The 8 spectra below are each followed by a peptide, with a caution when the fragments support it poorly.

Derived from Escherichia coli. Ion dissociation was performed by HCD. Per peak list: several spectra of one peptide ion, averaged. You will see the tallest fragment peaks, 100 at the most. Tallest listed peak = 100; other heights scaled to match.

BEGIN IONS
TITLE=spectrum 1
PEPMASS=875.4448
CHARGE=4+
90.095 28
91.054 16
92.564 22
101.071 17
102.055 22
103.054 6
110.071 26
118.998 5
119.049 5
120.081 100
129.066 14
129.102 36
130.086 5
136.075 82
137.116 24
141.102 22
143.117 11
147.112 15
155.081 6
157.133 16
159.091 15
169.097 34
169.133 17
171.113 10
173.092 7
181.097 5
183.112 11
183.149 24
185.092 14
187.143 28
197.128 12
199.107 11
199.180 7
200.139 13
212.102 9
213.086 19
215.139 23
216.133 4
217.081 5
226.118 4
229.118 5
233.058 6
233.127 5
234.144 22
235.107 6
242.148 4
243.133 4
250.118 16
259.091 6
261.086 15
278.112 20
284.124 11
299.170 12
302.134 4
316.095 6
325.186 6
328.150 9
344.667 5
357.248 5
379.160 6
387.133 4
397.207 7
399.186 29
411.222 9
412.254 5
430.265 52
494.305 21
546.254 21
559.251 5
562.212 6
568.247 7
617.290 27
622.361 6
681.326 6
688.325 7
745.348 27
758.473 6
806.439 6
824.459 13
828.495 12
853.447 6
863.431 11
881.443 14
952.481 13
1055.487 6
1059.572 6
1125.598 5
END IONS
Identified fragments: 147.112 y1 +K, 234.144 y2 +S, 430.265 y4 +PV, 824.459 y8, 806.439 y15^2, 129.066 b2 +AG, 568.247 b7, 681.326 b8 +I, 881.443 b10 +SL, 952.481 b11 +A, 1055.487 b12 +C, 129.102 y1-H2O, 130.086 y1-NH3, 216.133 y2-H2O, 412.254 y4-H2O, 863.431 b10-H2O, 101.071 a2, 853.447 a10, 299.170 internal-ALN, 325.186 internal-NLP, 411.222 internal-PAIE, 102.055 Imm-E, 110.071 Imm-H, 136.075 Imm-Y
Top candidate: AGASGHSISLACEEYALNLPAIETYIGHSIPVSK (0.90)

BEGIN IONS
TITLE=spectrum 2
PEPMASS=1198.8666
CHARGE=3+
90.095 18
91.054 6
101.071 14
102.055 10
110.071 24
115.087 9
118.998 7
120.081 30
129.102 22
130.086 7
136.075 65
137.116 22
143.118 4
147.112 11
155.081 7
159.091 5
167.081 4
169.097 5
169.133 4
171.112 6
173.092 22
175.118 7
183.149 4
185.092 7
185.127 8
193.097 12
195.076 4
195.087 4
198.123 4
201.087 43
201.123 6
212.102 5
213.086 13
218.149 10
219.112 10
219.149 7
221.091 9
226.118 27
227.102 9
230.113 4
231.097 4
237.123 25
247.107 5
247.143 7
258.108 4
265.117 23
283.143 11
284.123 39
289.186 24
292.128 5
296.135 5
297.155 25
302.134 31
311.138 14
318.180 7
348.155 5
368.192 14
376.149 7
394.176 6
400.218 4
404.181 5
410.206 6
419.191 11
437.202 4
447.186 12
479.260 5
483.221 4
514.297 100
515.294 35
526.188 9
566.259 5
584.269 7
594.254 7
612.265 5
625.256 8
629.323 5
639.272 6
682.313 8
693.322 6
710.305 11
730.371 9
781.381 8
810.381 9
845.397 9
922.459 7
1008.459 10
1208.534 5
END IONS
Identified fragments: 147.112 y1 +K, 218.149 y2 +A, 289.186 y3 +A, 514.297 y5 +PQ, 629.323 y6 +D, 730.371 y7 +T, 845.397 y8 +D, 1008.459 y9 +Y, 1208.534 y11 +AE, 201.087 b2 +AE, 302.134 b3 +T, 612.265 b5 +YF, 129.102 y1-H2O, 130.086 y1-NH3, 201.123 y2-NH3, 400.218 y4-NH3, 284.123 b3-H2O, 447.186 b4-H2O, 594.254 b5-H2O, 693.322 b6-H2O, 173.092 a2, 584.269 a5, 143.118 internal-VA-CO, 171.112 internal-VA, 185.092 internal-DP-CO, 185.127 internal-AL, 193.097 internal-GY-CO, 195.087 internal-GH, 198.123 internal-PQ-CO, 212.102 internal-QT-H2O, 213.086 internal-DP, 219.149 internal-FV-CO, 221.091 internal-GY, 226.118 internal-PQ, 230.113 internal-QT, 231.097 internal-ET, 237.123 internal-TY-CO, 247.107 internal-TY-H2O, 247.143 internal-FV, 265.117 internal-TY, 283.143 internal-YF-CO, 292.128 internal-YQ, 296.135 internal-TGH, 297.155 internal-PQA, 311.138 internal-YF, 318.180 internal-FVA, 368.192 internal-PQAA, 410.206 internal-YFV, 101.071 Imm-Q, 102.055 Imm-E, 110.071 Imm-H, 120.081 Imm-F, 136.075 Imm-Y, 515.294 y5 iso1
Top candidate: AETYFVALDDTGHVIN[+0.9840]SGYQTCAEYDTDPQAAK (0.90)

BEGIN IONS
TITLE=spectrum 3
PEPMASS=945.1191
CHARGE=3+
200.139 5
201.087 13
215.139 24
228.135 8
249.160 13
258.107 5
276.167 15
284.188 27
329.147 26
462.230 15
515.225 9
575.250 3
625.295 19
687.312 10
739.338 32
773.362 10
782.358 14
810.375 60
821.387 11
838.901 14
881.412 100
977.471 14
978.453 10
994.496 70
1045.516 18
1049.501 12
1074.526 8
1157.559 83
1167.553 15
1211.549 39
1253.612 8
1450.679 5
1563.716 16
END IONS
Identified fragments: 276.167 y2 +TR, 462.230 y4 +GE, 625.295 y5 +Y, 739.338 y6 +N, 810.375 y7 +A, 881.412 y8 +A, 994.496 y9 +L, 1157.559 y10 +Y, 1045.516 y18^2, 201.087 b2 +AE, 329.147 b3 +Q, 515.225 b4 +W, 687.312 b6 +AT, 1563.716 b14, 782.358 b14^2, 838.901 b15^2 +I, 977.471 y9-NH3, 1253.612 y11-NH3, 200.139 internal-NI-CO, 228.135 internal-NI, 258.107 internal-EQ
Top candidate: AEQWATGLKYDAN[+0.9840]NIYLAANYGETR (0.50); alternatively AEQWATGLKYDANN[+0.9840]IYLAANYGETR (0.45)

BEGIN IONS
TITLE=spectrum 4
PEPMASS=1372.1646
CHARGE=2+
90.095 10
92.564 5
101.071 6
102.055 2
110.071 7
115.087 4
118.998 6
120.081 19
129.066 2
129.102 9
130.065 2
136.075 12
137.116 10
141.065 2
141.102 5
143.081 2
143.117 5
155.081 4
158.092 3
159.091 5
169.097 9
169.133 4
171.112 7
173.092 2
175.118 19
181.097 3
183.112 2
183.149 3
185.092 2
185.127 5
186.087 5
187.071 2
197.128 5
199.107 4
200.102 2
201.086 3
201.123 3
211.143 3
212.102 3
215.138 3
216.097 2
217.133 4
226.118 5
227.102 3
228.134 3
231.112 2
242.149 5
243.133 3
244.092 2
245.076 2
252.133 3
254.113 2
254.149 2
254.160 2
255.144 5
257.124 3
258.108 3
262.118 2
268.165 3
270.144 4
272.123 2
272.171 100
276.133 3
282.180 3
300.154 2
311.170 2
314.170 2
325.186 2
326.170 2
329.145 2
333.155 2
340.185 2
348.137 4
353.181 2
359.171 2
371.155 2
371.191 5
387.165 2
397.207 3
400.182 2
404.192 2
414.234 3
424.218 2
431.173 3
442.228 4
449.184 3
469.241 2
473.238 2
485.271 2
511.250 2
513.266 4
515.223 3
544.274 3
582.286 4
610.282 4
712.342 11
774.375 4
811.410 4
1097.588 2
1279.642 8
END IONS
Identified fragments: 175.118 y1 +R, 272.171 y2 +P, 712.342 y6, 811.410 y7 +V, 1279.642 y12, 129.066 b2 +AG, 242.149 b3 +I, 371.191 b4 +E, 442.228 b5 +A, 513.266 b6 +A, 774.375 b8 +NF, 158.092 y1-NH3, 254.160 y2-H2O, 255.144 y2-NH3, 353.181 b4-H2O, 424.218 b5-H2O, 610.282 b7-NH3, 101.071 a2, 414.234 a5, 485.271 a6, 115.087 internal-AA-CO, 143.081 internal-AA, 143.117 internal-GI-CO, 169.133 internal-VP-CO, 171.112 internal-GI, 173.092 internal-EA-CO, 186.087 internal-AN, 197.128 internal-VP, 199.107 internal-EP-CO, 201.086 internal-EA, 212.102 internal-PN, 215.138 internal-TI, 216.097 internal-NT, 227.102 internal-EP, 243.133 internal-IE, 254.113 internal-EAA-H2O, 257.124 internal-AAN, 262.118 internal-NF, 272.123 internal-EAA, 300.154 internal-GIE, 314.170 internal-IEA, 333.155 internal-ANF, 340.185 internal-IEP, 348.137 internal-PFC, 359.171 internal-NFP, 404.192 internal-AANF, 449.184 internal-PFCT, 469.241 internal-PNTGV, 102.055 Imm-E, 120.081 Imm-F
Top candidate: AGIEAANFPFCTIEPNTGVVPMPDPR (0.90)

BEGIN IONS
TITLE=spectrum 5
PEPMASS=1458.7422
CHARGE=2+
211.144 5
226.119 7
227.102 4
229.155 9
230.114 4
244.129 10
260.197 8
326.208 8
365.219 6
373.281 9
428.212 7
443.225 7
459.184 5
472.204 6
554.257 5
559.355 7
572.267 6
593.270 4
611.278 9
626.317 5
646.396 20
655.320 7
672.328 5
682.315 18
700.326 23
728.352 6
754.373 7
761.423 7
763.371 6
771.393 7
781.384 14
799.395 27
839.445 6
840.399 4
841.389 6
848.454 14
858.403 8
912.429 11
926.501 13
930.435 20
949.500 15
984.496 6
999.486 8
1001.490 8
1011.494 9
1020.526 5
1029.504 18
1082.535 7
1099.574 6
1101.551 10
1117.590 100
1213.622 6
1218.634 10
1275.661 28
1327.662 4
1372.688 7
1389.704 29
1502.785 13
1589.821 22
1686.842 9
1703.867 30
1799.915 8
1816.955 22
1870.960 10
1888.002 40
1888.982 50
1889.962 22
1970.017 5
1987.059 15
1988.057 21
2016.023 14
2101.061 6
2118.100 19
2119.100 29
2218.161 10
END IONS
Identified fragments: 260.197 y2 +LK, 373.281 y3 +L, 559.355 y4 +W, 646.396 y5 +S, 761.423 y6 +D, 848.454 y7 +S, 949.500 y8 +T, 1020.526 y9 +A, 1117.590 y10 +P, 1218.634 y11 +T, 1275.661 y12 +G, 1389.704 y13 +N, 1502.785 y14 +L, 1589.821 y15 +S, 1703.867 y16 +N, 1816.955 y17 +L, 1888.002 y18 +A, 1987.059 y19 +V, 2118.100 y20 +M, 428.212 b5, 572.267 b7 +GS, 700.326 b9 +GA, 799.395 b10 +V, 930.435 b11 +M, 1029.504 b12 +V, 1213.622 b14 +AL, 1327.662 b15 +N, 1799.915 b20, 1099.574 y10-H2O, 1372.688 y13-NH3, 1686.842 y16-NH3, 1870.960 y18-NH3, 1970.017 y19-NH3, 2101.061 y20-NH3, 554.257 b7-H2O, 611.278 b8-H2O, 682.315 b9-H2O, 781.384 b10-H2O, 912.429 b11-H2O, 1011.494 b12-H2O, 1082.535 b13-H2O, 672.328 a9, 771.393 a10, 472.204 internal-PATSD, 1888.982 y18 iso1, 1889.962 y18 iso2, 1988.057 y19 iso1, 2119.100 y20 iso1
Top candidate: AGLDAGSGAVMVALNSLNGTPATSDSWLLK (0.99)

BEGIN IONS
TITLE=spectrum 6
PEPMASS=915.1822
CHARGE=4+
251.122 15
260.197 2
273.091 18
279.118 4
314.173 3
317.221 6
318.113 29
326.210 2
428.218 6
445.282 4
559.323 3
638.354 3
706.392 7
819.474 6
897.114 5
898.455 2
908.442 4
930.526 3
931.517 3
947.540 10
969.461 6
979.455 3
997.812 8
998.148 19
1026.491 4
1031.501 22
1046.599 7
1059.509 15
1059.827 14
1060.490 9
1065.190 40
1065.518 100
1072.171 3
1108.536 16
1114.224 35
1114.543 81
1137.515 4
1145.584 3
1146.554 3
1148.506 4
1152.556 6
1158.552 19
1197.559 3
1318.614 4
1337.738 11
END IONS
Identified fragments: 260.197 y2 +LK, 317.221 y3 +G, 445.282 y4 +Q, 559.323 y5 +N, 706.392 y6 +F, 819.474 y7 +I, 947.540 y8 +Q, 1046.599 y9 +V, 1337.738 y12 +PGH, 897.114 y22^3, 1152.556 y29^3, 930.526 y8-NH3, 931.517 y8-NH3 iso1
Top candidate: AMFTTSSENREYC[+57.0215]IKPMNC[+57.0215]PGHVQIFNQGLK (0.90)

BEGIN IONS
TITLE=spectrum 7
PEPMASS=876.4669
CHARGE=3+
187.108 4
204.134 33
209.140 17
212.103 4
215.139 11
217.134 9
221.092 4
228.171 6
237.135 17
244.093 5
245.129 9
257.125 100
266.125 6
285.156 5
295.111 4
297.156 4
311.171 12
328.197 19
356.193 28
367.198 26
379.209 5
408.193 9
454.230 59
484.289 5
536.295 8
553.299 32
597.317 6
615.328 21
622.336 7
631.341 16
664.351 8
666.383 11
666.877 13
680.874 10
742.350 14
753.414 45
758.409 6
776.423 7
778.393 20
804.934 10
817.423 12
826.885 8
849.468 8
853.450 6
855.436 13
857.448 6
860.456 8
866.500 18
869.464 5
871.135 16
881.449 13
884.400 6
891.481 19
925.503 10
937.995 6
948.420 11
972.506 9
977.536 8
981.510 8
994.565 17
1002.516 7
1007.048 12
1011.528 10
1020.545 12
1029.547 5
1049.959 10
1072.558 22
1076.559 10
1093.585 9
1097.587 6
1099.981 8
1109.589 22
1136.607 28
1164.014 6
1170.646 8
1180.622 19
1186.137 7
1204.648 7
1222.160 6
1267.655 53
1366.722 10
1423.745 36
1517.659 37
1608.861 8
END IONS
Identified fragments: 204.134 y2 +GK, 367.198 y3 +Y, 454.230 y4 +S, 553.299 y5 +V, 666.383 y6 +I, 753.414 y7 +S, 866.500 y8 +I, 994.565 y9 +Q, 1109.589 y10 +D, 1180.622 y11 +A, 1267.655 y12 +S, 1366.722 y13 +V, 1423.745 y14 +G, 776.423 y15^2 +K, 1608.861 y16 +G, 804.934 y16^2, 925.503 y18^2 +LQ, 1072.558 y20^2 +MY, 1136.607 y21^2 +K, 1186.137 y22^2 +V, 257.125 b3 +ANA, 356.193 b4 +V, 484.289 b5 +K, 615.328 b6 +M, 778.393 b7 +Y, 891.481 b8 +L, 1076.559 b10 +QG, 1204.648 b11 +K, 631.341 b12^2 +G, 680.874 b13^2 +V, 817.423 b16^2 +SAD, 881.449 b17^2 +Q, 937.995 b18^2 +I, 981.510 b19^2 +S, 187.108 y2-NH3, 849.468 y8-NH3, 977.536 y9-NH3, 860.456 y17-NH3^2, 597.317 b6-H2O, 1002.516 b9-NH3, 622.336 b12-H2O^2, 972.506 b19-H2O^2, 1029.547 b20-NH3^2, 328.197 a4, 221.092 internal-YG, 228.171 internal-VK, 244.093 internal-DQ, 285.156 internal-NAV, 295.111 internal-MY, 408.193 internal-MYL, 536.295 internal-KMYL
Top candidate: ANAVKMYLQGKGVSADQISIVSYGK (0.99)

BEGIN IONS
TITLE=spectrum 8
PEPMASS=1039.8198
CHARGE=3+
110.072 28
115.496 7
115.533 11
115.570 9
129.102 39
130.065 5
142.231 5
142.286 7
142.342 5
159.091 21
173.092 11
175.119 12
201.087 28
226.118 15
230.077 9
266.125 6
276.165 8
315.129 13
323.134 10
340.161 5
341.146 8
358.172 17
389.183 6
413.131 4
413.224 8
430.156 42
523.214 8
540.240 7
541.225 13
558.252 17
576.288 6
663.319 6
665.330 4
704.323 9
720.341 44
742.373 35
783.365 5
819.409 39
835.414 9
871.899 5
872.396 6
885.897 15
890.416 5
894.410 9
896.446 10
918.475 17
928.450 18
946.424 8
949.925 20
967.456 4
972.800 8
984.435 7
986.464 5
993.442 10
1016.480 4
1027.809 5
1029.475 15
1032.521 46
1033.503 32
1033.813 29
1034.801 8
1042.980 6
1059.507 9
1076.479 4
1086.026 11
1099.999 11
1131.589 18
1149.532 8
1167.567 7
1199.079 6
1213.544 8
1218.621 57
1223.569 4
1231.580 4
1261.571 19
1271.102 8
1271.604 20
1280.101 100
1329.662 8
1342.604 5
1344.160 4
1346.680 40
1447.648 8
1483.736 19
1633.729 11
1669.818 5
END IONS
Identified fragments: 175.119 y1 +R, 276.165 y2 +T, 413.224 y3 +H, 576.288 y4 +Y, 663.319 y5 +S, 720.341 y6 +G, 819.409 y7 +V, 918.475 y8 +V, 1032.521 y9 +N, 1131.589 y10 +V, 1218.621 y11 +S, 1346.680 y12 +Q, 1483.736 y13 +H, 742.373 y13^2, 1669.818 y14 +W, 835.414 y14^2, 928.450 y15^2 +W, 1029.475 y17^2 +SD, 1086.026 y18^2 +L, 1231.580 y20^2 +QY, 1280.101 y21^2 +P, 1344.160 y22^2 +K, 201.087 b2 +AE, 1329.662 y12-NH3, 665.330 y12-NH3^2, 1271.102 y21-H2O^2, 413.131 b4-H2O, 541.225 b5-H2O, 173.092 a2, 1033.813 precursor-H2O^3, 226.118 internal-PQ, 266.125 internal-HQ, 389.183 internal-PQY, 704.323 internal-PQYLSD, 110.072 Imm-H, 159.091 Imm-W, 1271.604 y21-H2O^2 iso1
Top candidate: AEN[+0.9840]DKPQYLSDWWHQSVNVVGSYHTR (0.98)